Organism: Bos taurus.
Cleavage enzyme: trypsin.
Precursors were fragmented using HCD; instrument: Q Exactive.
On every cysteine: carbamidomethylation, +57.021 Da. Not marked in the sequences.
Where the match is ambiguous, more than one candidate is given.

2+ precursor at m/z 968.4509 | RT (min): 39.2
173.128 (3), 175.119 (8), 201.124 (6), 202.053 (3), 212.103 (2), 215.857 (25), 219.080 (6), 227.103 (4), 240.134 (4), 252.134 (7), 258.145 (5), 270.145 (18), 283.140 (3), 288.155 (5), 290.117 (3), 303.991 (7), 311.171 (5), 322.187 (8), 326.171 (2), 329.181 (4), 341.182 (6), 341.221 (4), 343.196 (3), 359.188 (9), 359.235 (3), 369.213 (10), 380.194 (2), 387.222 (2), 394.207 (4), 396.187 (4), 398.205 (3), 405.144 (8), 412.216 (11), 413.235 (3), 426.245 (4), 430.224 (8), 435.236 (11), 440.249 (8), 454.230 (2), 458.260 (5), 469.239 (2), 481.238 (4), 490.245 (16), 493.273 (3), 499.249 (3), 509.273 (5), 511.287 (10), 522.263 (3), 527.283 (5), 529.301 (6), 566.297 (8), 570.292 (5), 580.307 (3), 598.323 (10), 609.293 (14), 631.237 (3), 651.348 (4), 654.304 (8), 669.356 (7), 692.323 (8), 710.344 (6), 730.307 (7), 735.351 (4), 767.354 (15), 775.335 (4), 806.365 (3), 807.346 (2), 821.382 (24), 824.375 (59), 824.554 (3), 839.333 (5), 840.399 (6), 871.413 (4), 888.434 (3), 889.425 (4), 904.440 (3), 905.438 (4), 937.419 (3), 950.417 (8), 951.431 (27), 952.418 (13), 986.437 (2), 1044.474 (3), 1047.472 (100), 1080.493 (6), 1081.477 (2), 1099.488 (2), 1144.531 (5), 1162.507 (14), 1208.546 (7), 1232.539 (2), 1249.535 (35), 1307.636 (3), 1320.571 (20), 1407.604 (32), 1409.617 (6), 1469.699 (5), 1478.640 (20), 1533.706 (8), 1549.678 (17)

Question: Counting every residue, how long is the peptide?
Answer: A total of 19 residues.

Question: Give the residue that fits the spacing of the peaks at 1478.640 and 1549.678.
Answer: The gap is 71.038, which matches alanine (A), residue mass 71.037.

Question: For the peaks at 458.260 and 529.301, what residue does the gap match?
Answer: A gap of 71.041 fits alanine (A), residue mass 71.037.

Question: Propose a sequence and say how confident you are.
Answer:
- VTSVAASASDPEPDSSPYR (99%)

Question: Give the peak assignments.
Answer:
y9 1047.47
y11 1249.54
y13 1407.60
y7 821.38
y12 1320.57
y14 1478.64
b3-H2O 270.15
y15 1549.68
y10 1162.51
y5 609.29
y3 435.24
b6-H2O 511.29
b7-H2O 598.32
b4-H2O 369.21
y1 175.12
y8 950.42
b5-H2O 440.25
b8-H2O 669.36
b6 529.30
b2 201.12
int. SVA 258.15
b3 288.16
b5 458.26
b10 889.43
y15++ 775.34
int. SVA-H2O 240.13
b10-H2O 871.41
int. PE 227.10
int. SVAA 329.18
y4 522.26
a2 173.13
b4 387.22